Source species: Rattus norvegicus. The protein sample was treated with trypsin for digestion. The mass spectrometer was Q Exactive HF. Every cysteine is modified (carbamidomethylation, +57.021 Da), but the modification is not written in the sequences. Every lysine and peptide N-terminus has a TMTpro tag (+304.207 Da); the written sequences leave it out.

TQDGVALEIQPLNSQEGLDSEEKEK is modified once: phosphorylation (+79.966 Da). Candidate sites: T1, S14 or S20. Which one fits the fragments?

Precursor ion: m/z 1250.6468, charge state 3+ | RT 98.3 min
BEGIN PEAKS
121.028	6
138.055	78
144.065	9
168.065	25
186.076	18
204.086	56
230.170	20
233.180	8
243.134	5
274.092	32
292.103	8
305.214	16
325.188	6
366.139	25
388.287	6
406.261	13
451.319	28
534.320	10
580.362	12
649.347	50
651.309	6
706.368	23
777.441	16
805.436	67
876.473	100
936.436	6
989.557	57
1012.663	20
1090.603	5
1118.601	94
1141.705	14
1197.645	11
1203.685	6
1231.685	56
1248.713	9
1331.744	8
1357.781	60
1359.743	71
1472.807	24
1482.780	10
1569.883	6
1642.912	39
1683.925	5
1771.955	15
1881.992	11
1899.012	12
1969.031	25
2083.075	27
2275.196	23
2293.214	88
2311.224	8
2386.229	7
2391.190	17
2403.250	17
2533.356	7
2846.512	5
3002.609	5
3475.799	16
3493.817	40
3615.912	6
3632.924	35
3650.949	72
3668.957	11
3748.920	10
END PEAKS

The evidence from y6 at 1357.781, y7 at 1472.807 and y9 at 1642.912 fits S14 and not S20. Take b6 at 876.473, b8 at 1118.601 and b10 at 1359.743: this evidence fits S14 and not T1. The answer is S14, corresponding to TQDGVALEIQPLNS(ph)QEGLDSEEKEK.

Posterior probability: 0.99
Explained peaks:
876.473  b6
1118.601  b8
2293.214  y15-H3PO4
1359.743  b10
805.436  b5
1357.781  y6
989.557  b7
1231.685  b9
649.347  b3
1642.912  y9
451.319  y1
2083.075  y13-H3PO4
1969.031  y12-H3PO4
1472.807  y7
706.368  b4
1012.663  y3
2391.190  y15
777.441  a5
305.214  cleaved tag
1771.955  y10
1141.705  y4
406.261  b1
580.362  y2
1881.992  y11-H2O
534.320  b2
1331.744  a10
1569.883  b12
325.188  int PLN
1203.685  a9
1090.603  a8
1683.925  b13
243.134  int LE